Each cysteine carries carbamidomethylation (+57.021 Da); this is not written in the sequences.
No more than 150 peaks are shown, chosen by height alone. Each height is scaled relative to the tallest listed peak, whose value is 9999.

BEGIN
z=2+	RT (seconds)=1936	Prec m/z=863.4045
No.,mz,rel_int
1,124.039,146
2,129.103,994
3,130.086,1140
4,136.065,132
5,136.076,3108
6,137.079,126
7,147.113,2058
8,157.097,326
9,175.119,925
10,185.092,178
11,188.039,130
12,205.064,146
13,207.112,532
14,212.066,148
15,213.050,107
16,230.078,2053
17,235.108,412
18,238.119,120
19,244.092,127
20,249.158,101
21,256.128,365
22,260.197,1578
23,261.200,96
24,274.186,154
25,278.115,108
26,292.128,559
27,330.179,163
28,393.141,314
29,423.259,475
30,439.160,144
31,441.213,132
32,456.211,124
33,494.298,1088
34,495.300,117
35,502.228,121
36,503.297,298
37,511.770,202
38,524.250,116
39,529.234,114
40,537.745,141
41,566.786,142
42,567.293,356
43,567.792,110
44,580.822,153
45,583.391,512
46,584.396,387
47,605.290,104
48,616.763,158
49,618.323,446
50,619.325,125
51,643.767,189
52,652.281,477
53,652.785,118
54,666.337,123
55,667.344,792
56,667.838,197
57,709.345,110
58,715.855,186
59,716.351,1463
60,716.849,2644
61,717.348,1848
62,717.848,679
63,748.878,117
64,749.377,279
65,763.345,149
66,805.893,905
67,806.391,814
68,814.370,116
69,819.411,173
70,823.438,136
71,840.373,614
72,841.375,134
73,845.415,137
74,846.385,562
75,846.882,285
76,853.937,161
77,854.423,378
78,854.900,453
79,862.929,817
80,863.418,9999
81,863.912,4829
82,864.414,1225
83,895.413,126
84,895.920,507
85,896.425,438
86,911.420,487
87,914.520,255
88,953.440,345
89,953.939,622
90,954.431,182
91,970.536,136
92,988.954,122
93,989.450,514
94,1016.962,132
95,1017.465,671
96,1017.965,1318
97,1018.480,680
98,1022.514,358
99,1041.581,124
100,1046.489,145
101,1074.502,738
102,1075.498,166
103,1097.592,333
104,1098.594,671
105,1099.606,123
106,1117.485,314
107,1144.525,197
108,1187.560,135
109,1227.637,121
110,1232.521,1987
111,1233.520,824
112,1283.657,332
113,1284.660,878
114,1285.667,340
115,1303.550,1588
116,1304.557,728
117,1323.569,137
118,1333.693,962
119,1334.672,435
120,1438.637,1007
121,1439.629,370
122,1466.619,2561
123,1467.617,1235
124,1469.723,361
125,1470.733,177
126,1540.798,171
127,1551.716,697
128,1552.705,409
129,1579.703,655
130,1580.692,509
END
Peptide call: DNYPVDREAGDAYIK
Match confidence: high, 99%
Other contenders: n/a
PTMs: none; Molecular formula: C75H112N20O27; Mass error: -3.6 ppm; Cleavages seen: 9 of 14; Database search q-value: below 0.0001; Protein match: S-adenosyl methyltransferase (FRAAL5458, Q0REL7); Protein positions: 25-39; Organism: Frankia alni; Measured neutral mass: 1724.794 Da
Matched peaks:
136.076: immonium Y
1466.619: b13
147.113: y1
230.078: b2
1232.521: b11
1303.550: b12
260.197: y2
1467.617: b13 iso1
130.086: y1-NH3
494.298: y4
129.103: y1-H2O
805.893: y14²⁺
1233.520: b11 iso1
806.391: y14²⁺ iso1
667.344: y12²⁺
1304.557: b12 iso1
1551.716: a14
1579.703: b14
207.112: int AY-CO
652.281: b12²⁺
423.259: y3
854.900: precursor-NH3²⁺
235.108: int AY
393.141: b3
1117.485: b10
511.770: y9²⁺
643.767: b12-NH3²⁺
616.763: b11²⁺
212.066: b2-H2O
244.092: int AGD
137.079: immonium Y iso1
652.785: b12²⁺ iso1
495.300: y4 iso1
748.878: y13²⁺
278.115: int NY
213.050: b2-NH3
261.200: y2 iso1

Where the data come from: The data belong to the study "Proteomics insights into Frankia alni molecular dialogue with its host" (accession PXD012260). The sample was sourced from Frankia alni ACN14a. Conditions of this sample: strain: ACN14a. The digesting enzyme was trypsin. For these measurements the instrument was Q Exactive.